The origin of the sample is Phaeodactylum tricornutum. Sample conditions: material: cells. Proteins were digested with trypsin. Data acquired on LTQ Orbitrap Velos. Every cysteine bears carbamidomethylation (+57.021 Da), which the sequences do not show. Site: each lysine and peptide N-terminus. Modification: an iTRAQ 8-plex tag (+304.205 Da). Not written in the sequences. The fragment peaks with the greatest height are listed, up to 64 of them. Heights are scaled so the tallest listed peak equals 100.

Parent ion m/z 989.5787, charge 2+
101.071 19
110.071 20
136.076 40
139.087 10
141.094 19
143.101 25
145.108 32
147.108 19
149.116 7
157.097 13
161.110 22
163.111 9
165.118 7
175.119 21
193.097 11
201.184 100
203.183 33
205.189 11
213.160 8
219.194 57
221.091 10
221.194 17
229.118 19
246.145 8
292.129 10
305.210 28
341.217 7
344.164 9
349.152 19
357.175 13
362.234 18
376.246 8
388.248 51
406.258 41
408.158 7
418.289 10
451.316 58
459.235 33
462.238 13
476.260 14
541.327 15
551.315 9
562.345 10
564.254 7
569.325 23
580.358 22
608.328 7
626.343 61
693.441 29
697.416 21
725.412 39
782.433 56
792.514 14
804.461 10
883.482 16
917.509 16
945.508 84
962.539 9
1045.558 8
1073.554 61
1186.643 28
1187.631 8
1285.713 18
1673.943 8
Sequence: TYGVGYQLVIEK
Conf.: near certain
Chemical formula: C78[13C]14H148N20[15N]2O25
Calculated mass: 1977.1396 Da
Explained intensity: 53%
From protein: Uncharacterized protein (PTTT1_LOCUS16745, A0A8J9SJL1)
Residues: 30-41
Observed mass: 1977.143 Da
Residues the ladder does not order: none
Peaks accounted for: 451.32 y1 +K; 580.36 y2 +E; 693.44 y3 +I; 792.51 y4 +V; 406.26 b1 +T; 569.33 b2 +Y; 626.34 b3 +G; 725.41 b4 +V; 782.43 b5 +G; 945.51 b6 +Y; 1073.55 b7 +Q; 1186.64 b8 +L; 1285.71 b9 +V; 562.35 y2-H2O; 551.32 b2-H2O; 608.33 b3-H2O; 541.33 a2; 697.42 a4; 1045.56 a7; 157.10 internal-GV; 193.10 internal-YG-CO; 213.16 internal-LV; 221.09 internal-YG; 292.13 internal-YQ; 341.22 internal-QLV; 349.15 internal-GYQ; 101.07 imm. Q; 136.08 imm. Y; 305.21 intact tag